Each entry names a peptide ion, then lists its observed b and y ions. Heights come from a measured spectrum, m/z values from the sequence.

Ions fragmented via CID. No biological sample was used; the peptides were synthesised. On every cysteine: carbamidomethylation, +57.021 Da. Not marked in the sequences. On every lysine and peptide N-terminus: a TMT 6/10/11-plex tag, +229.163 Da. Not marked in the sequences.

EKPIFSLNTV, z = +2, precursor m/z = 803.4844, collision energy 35
359.213 5 b1
537.342 14 b5²⁺
580.858 24 b6²⁺
624.382 1 y9²⁺
637.400 26 b7²⁺
680.361 7 y6
694.421 100 b8²⁺
716.471 15 b2
744.945 74 b9²⁺
793.445 3 y7
890.498 5 y8
926.608 9 b4
1073.676 9 b5
1160.708 5 b6
1247.756 4 y9
1273.792 7 b7
1387.835 2 b8

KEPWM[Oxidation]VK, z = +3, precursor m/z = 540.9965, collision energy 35
358.739 100 b2²⁺
475.344 10 y2
500.305 10 b4²⁺
716.471 10 b2
905.512 10 y5

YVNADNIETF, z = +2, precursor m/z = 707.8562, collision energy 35
267.134 36 y2
393.234 4 b1
396.177 21 y3
492.302 14 b2
509.261 11 y4
606.345 7 b3
623.304 4 y5
677.382 32 b4
792.409 14 b5
809.368 4 y7
906.452 39 b6
923.411 7 y8
1019.536 100 b7
1022.479 4 y9
1148.578 93 b8

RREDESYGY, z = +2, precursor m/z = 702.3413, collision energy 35
239.103 4 y2
386.271 5 b1
393.725 100 b4²⁺
402.166 6 y3
458.246 19 b5²⁺
489.198 3 y4
501.762 5 b6²⁺
542.372 21 b2
583.294 12 b7²⁺
611.804 52 b8²⁺
618.241 9 y5
671.415 18 b3
786.442 28 b4
915.485 1 b5
1018.411 5 y8

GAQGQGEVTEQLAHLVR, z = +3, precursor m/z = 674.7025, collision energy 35
262.669 5 y4²⁺
274.187 13 y2
287.192 4 b1
298.187 5 y5²⁺
354.729 9 y6²⁺
358.229 16 b2
387.271 32 y3
418.759 6 y7²⁺
483.280 7 y8²⁺
486.287 42 b3
524.330 83 y4
533.804 39 y9²⁺
543.309 20 b4
583.338 29 y10²⁺
595.367 100 y5
647.859 9 y11²⁺
671.367 3 b5
708.452 54 y6
728.389 22 b6
768.910 4 y14²⁺
818.418 53 b14²⁺
832.939 2 y15²⁺
836.510 49 y7
857.431 96 b7
868.458 2 y16²⁺
874.960 46 b15²⁺
924.494 78 b16²⁺
956.500 61 b8
965.553 33 y8
1057.548 15 b9
1066.600 54 y9
1165.669 12 y10
1186.590 11 b10
1294.711 1 y11
1314.649 5 b11
1351.733 4 y12
1427.733 4 b12
1498.770 10 b13